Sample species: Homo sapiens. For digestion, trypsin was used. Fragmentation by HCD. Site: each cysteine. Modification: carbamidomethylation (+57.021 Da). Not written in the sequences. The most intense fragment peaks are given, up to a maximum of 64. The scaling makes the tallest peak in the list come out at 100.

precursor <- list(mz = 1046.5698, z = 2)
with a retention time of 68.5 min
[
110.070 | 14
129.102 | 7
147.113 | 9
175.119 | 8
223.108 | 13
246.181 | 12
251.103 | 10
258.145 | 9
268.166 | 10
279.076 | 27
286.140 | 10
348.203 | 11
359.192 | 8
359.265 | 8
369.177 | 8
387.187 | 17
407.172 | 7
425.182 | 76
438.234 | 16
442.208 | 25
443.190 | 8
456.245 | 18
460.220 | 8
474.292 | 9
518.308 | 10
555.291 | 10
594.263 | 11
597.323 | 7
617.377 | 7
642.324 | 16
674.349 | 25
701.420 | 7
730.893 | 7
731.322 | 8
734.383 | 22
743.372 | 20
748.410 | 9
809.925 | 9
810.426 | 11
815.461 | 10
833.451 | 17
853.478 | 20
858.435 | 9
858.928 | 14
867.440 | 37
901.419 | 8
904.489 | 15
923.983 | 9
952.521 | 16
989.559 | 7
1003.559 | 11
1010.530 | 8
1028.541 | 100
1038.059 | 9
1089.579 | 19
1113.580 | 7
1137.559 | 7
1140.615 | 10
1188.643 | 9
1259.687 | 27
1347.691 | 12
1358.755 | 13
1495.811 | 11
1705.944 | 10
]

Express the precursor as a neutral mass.
Mass (neutral) 2091.125 Da, computed as (m/z − 1.00728) × 2.

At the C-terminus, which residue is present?
Residue: lysine (K).

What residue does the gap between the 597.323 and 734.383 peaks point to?
The peaks are 137.060 apart, matching histidine (H) with residue mass 137.059.

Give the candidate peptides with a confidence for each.
N(deam)GLTPLHVAVHHNNLDIVK
Confidence: confident, 99%

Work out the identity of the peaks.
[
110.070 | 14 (imm H)
129.102 | 7 (y1-H2O)
147.113 | 9 (y1)
175.119 | 8 (?)
223.108 | 13 (?)
246.181 | 12 (y2)
251.103 | 10 (?)
258.145 | 9 (a3)
268.166 | 10 (?)
279.076 | 27 (?)
286.140 | 10 (b3)
348.203 | 11 (int(PLH))
359.192 | 8 (a4)
359.265 | 8 (y3)
369.177 | 8 (b4-H2O)
387.187 | 17 (b4)
407.172 | 7 (?)
425.182 | 76 (?)
438.234 | 16 (?)
442.208 | 25 (?)
443.190 | 8 (?)
456.245 | 18 (int(NLDI))
460.220 | 8 (?)
474.292 | 9 (y4)
518.308 | 10 (int(PLHVA))
555.291 | 10 (?)
594.263 | 11 (?)
597.323 | 7 (b6)
617.377 | 7 (int(PLHVAV))
642.324 | 16 (?)
674.349 | 25 (?)
701.420 | 7 (y6)
730.893 | 7 (?)
731.322 | 8 (?)
734.383 | 22 (b7)
743.372 | 20 (?)
748.410 | 9 (y13²⁺)
809.925 | 9 (b15²⁺)
810.426 | 11 (b15²⁺ M+1)
815.461 | 10 (y7)
833.451 | 17 (b8)
853.478 | 20 (y15²⁺)
858.435 | 9 (b16-H2O²⁺)
858.928 | 14 (b16-NH3²⁺)
867.440 | 37 (b16²⁺)
901.419 | 8 (?)
904.489 | 15 (b9)
923.983 | 9 (b17²⁺)
952.521 | 16 (y8)
989.559 | 7 (?)
1003.559 | 11 (b10)
1010.530 | 8 (?)
1028.541 | 100 (?)
1038.059 | 9 (p-NH3²⁺)
1089.579 | 19 (y9)
1113.580 | 7 (?)
1137.559 | 7 (?)
1140.615 | 10 (b11)
1188.643 | 9 (y10)
1259.687 | 27 (y11)
1347.691 | 12 (?)
1358.755 | 13 (y12)
1495.811 | 11 (y13)
1705.944 | 10 (y15)
]

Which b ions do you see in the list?
b3, b4, b6, b7, b8, b9, b10, b11, b15, b16 and b17.

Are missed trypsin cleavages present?
Zero missed sites.

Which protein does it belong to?
Ankyrin-1 (ANK1, P16157), residues 568 to 586.

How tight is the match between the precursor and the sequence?
theoretical_mz=1046.5685; error=+1.2 ppm.